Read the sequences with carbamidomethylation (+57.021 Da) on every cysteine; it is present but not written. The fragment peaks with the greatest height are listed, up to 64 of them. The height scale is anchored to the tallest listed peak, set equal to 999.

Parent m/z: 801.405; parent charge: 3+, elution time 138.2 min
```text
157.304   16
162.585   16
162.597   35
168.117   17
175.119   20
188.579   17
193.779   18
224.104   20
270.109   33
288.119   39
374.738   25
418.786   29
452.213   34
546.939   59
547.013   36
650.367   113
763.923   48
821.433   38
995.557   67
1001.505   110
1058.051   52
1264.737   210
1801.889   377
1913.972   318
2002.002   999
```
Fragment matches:
175.12,y1
995.56,y9
1264.74,y11
763.92,y13^2
821.43,y14^2
1801.89,y15
2002.00,y17
1001.51,y17^2
1058.05,y18^2
288.12,b3
270.11,b3-18
Sequences that fit:
* ESAISLCDFDLRPPTPIDLSR (prob. 90%)
Theoretical neutral mass: 2401.1948 Da | Matched intensity: 73% | Backbone bonds with an ion: 8 of 20 | Source protein: Proline-rich transmembrane protein 3-like (LOC113107848, A0A6P6PYF3) | Neutral mass: 2401.193 Da | Residues the ladder does not order: E1-A3, S5-L6, F9-D10, L11-R12, P13-S20

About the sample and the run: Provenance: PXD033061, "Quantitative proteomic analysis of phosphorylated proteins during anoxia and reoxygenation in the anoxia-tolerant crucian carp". The sample material stems from Carassius carassius. Proteolytic enzyme: trypsin. Mass spectrometer: Q Exactive.